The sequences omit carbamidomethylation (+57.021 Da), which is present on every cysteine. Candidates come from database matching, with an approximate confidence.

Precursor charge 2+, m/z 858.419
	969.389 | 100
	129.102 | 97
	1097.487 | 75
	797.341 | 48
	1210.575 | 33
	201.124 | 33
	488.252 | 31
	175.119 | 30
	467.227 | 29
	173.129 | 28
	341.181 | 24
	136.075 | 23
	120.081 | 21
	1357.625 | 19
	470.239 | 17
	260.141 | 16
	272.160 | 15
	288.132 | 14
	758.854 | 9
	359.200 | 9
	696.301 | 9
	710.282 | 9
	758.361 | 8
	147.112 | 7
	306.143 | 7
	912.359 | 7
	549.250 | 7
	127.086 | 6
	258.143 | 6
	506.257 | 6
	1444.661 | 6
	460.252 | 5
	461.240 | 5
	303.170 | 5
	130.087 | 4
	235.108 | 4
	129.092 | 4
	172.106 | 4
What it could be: {"SLASFIKGDTGGDYER": "99%"}
Molecular formula: C74H114N20O27 | Calculated mass: 1714.8162 Da | Share of listed intensity explained: 75% | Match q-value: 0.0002 | Protein: Annexin (DPMN_055249, A0A9D4HQH4) | Position in protein: 295-310 | Order not fixed by the main ion series: S1-L2, G11-D13, Y14-E15
Fragment matches:
	969.389 | 100 y9
	129.102 | 97 unassigned
	1097.487 | 75 y10
	797.341 | 48 y7
	1210.575 | 33 y11
	201.124 | 33 b2
	488.252 | 31 b5-18
	175.119 | 30 y1
	467.227 | 29 y3
	173.129 | 28 a2
	341.181 | 24 b4-18
	136.075 | 23 imm(Y)
	120.081 | 21 imm(F)
	1357.625 | 19 y12
	470.239 | 17 unassigned
	260.141 | 16 unassigned
	272.160 | 15 b3
	288.132 | 14 internal ASF-18
	758.854 | 9 unassigned
	359.200 | 9 unassigned
	696.301 | 9 y6
	710.282 | 9 unassigned
	758.361 | 8 y14^2+
	147.112 | 7 unassigned
	306.143 | 7 internal ASF
	912.359 | 7 y8
	549.250 | 7 y10^2+
	127.086 | 6 unassigned
	258.143 | 6 unassigned
	506.257 | 6 b5
	1444.661 | 6 y13
	460.252 | 5 b9^2+
	461.240 | 5 unassigned
	303.170 | 5 unassigned
	130.087 | 4 unassigned
	235.108 | 4 internal SF
	129.092 | 4 unassigned
	172.106 | 4 unassigned

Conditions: Sample source (organism): Dreissena polymorpha. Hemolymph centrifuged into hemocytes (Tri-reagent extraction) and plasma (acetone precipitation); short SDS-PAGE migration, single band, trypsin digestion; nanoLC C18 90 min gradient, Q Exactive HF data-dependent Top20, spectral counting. Enzyme: trypsin. These spectra were measured on Q Exactive HF.